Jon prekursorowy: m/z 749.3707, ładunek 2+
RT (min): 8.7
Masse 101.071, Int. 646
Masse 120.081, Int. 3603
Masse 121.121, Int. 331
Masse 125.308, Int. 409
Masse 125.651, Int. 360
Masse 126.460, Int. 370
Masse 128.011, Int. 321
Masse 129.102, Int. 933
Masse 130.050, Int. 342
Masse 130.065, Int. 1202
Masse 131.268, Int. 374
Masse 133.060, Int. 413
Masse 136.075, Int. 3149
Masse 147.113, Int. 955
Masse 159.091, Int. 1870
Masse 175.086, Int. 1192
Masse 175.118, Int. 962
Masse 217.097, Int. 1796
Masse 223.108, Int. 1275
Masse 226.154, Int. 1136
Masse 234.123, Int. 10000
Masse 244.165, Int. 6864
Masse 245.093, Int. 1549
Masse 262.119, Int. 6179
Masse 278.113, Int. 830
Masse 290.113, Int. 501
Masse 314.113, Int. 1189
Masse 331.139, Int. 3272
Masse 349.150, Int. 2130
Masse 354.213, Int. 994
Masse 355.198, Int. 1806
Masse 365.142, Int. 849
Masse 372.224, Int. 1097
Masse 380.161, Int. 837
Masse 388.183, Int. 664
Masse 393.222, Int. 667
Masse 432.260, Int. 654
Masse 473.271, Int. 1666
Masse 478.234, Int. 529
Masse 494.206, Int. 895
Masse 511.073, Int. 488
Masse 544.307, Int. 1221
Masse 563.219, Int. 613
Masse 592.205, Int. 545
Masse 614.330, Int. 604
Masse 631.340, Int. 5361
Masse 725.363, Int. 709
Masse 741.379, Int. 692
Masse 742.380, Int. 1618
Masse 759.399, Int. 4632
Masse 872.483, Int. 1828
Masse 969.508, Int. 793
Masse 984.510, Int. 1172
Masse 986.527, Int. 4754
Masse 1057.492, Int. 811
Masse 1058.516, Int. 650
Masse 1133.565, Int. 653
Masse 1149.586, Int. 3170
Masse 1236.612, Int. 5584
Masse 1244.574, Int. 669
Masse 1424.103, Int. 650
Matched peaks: y1 147.11; y2 244.17; y3 372.22; y4 473.27; y5 544.31; y6 631.34; y7 759.40; y8 872.48; y9 986.53; y10 1149.59; y11 1236.61; b2 262.12; b3 349.15; y1-H2O 129.10; y2-H2O 226.15; y3-H2O 354.21; y3-NH3 355.20; y9-NH3 969.51; b2-NH3 245.09; b3-H2O 331.14; b4-H2O 494.21; a2 234.12; int(YN) 278.11; int(SYN) 365.14; int(QSAT) 388.18; Q immonium 101.07; F immonium 120.08; Y immonium 136.08
Best hit: NFSYNLQSATQPK
Reliability: 99%
Matched intensity: 75%; Order not fixed by the main ion series: N1-F2

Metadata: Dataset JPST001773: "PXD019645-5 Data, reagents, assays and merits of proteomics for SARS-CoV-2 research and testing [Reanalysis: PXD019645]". Digestion of the proteins employed trypsin. MS/MS acquired on Orbitrap Fusion Lumos.